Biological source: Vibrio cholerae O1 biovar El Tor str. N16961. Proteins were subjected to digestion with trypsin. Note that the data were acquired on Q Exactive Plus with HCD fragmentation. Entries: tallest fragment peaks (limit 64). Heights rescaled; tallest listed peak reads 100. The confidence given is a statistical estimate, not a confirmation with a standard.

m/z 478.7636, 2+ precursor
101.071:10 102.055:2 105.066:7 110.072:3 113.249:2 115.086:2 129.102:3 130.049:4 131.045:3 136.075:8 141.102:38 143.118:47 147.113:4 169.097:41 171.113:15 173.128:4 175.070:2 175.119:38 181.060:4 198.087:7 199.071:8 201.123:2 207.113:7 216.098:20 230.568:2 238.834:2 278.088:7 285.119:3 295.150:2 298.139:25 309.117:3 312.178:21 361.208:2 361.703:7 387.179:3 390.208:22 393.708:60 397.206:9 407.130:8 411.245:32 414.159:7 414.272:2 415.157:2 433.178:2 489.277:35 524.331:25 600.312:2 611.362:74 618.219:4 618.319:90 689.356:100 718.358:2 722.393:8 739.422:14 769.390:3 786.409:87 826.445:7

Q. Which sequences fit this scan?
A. AVPAEVSQR
P(correct): 99%

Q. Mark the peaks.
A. 175.12 [y1], 390.21 [y3], 489.28 [y4], 618.32 [y5], 689.36 [y6], 786.41 [y7], 393.71 [y7(2+)], 171.11 [b2], 600.31 [y5-H2O], 143.12 [a2], 141.10 [internal PA-CO], 169.10 [internal PA], 198.09 [internal SQ-H2O], 216.10 [internal SQ], 298.14 [internal PAE], 397.21 [internal VPAE], 101.07 [imm(Q)], 102.06 [imm(E)]

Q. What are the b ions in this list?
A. b2.

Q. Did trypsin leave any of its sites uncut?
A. No, none.

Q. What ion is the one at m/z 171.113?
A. The m/z 171.113 peak is b2, meaning the first 2 residues (AV), charge 1+.